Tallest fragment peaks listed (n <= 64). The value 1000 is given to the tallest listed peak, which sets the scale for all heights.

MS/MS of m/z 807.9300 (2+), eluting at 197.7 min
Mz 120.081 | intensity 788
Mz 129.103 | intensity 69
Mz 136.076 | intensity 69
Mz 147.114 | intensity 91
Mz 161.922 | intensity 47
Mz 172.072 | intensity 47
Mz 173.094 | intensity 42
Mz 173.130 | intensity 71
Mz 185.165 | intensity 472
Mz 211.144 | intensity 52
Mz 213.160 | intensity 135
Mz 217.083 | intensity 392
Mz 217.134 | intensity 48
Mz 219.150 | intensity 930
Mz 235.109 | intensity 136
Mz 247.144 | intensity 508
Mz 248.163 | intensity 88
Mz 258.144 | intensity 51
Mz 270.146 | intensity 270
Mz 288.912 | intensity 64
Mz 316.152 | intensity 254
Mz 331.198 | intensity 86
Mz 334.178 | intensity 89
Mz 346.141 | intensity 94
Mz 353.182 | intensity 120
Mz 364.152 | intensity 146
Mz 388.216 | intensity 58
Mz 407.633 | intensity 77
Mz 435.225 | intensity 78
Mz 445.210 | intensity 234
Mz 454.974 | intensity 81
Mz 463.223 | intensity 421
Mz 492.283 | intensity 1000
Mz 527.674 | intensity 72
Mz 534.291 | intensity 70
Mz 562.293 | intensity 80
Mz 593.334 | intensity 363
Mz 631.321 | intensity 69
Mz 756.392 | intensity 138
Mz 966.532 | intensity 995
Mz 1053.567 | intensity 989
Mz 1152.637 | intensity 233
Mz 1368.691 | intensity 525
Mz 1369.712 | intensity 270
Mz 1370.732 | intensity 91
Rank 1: VFSEVSPLYTPFTK
Probability correct: 0.99
Modifications: none
Elemental formula: C78H115N15O22
Calculated mass: 1613.8341 Da
Mass error: +7.0 ppm
Matched intensity: 80%
From protein: TBC domain-containing protein kinase-like protein (TBCK, Q8TEA7)
Taxon: Homo sapiens
Precursor neutral mass: 1613.845 Da
Order not shown by the fragments: V1-F2, P7-L8, P11-F12
Peaks accounted for:
120.081 → imm F
129.103 → y1-H2O+
136.076 → imm Y
147.114 → y1+
211.144 → int PL
217.083 → int SE
219.150 → a2+
235.109 → int FS
247.144 → b2+
248.163 → y2+
316.152 → int SEV
334.178 → b3+
346.141 → int FSE-H2O
364.152 → int FSE
435.225 → a4+
445.210 → b4-H2O+
463.223 → b4+
492.283 → y4+
534.291 → a5+
562.293 → b5+
593.334 → y5+
756.392 → y6+
966.532 → y8+
1053.567 → y9+
1152.637 → y10+
1368.691 → y12+

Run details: Species sampled: Homo sapiens. The sample: strain: HEK293T; material: cells; method: Q Exactive, data-dependent MS/MS. The peptides come from proteins digested with trypsin. Method used for fragmentation: HCD.